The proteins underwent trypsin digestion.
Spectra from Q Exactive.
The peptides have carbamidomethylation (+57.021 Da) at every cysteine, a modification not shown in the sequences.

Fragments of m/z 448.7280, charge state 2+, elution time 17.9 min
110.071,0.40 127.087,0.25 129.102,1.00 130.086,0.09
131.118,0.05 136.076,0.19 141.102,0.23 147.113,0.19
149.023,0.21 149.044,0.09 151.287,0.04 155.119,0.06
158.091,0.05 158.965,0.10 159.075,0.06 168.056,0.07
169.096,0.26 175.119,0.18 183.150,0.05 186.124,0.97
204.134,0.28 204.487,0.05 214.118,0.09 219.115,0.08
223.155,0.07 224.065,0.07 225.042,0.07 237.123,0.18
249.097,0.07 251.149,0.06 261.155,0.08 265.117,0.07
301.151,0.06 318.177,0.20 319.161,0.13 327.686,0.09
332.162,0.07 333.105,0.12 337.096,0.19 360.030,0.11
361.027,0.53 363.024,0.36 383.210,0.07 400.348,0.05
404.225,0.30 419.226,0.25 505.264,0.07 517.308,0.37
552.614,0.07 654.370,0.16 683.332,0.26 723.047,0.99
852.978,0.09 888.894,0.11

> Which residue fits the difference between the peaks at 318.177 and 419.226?
Observed difference: 101.049. Matching residue: threonine (T). Residue mass: 101.048.

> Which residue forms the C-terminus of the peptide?
Lysine, i.e. K.

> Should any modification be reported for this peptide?
None to report.

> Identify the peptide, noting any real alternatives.
NVTYTGNK
Assignment confidence: secure, 99%

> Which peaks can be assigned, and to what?
147.113 y1, 261.155 y2, 318.177 y3, 419.226 y4, 683.332 y6, 214.118 b2, 129.102 y1-H2O, 130.086 y1-NH3, 301.151 y3-NH3, 186.124 a2, 136.076 imm Y

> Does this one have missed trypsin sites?
Missed sites: 0.

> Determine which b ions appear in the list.
b2.

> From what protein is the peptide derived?
4-phosphoerythronate dehydrogenase (pdxB, A0A0B7GX89, Treponema phagedenis), residues 120 to 127 (shared; other genes: 1).

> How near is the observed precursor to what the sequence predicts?
The error is +1.7 ppm, given a calculated m/z of 448.7272.